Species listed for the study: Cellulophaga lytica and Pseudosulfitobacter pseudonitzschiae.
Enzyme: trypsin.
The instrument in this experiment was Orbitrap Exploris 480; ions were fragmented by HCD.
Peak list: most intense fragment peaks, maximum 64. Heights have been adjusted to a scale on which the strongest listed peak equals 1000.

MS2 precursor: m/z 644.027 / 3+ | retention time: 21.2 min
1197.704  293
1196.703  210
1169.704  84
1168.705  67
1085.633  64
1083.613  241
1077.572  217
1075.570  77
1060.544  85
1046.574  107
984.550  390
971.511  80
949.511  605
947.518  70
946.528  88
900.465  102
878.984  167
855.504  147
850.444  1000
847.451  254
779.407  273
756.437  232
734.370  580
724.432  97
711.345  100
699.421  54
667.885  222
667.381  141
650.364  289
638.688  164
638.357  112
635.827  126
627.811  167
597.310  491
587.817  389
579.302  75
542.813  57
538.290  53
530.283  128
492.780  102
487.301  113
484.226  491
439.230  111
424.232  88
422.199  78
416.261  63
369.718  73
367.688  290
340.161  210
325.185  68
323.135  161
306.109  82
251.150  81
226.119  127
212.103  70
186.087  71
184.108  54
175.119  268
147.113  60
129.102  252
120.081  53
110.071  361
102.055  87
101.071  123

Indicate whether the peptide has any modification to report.
No.

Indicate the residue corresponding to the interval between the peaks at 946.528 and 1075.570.
Delta = 129.042; match: glutamate (E) (residue mass 129.043).

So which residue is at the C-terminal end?
R, arginine.

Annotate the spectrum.
y6 (734.370) | y4 (484.226) | y5 (597.310) | b9 (984.550) | y10++ (587.817) | Imm-H (110.071) | b11 13C (1197.704) | y6++ (367.688) | y1 (175.119) | y7 (847.451) | b10 (1083.613) | b7 (756.437) | b12++ 13C (667.885) | b11 (1196.703) | y16-NH3++ (878.984) | precursor-NH3+++ 13C (638.688) | b8 (855.504) | b12++ (667.381) | Imm-Q (101.071) | precursor-NH3+++ (638.357) | b9++ (492.780) | y7++ (424.232) | y8 (946.528) | Imm-E (102.055) | a11 13C (1169.704) | int(IH) (251.150) | y9 (1075.570) | y5-H2O (579.302) | b7-H2O++ (369.718) | a11 (1168.705) | b6 (699.421) | y9++ (538.290)

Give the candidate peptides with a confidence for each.
RIIQSTGVEVIHLGHDR
Certainty: 99%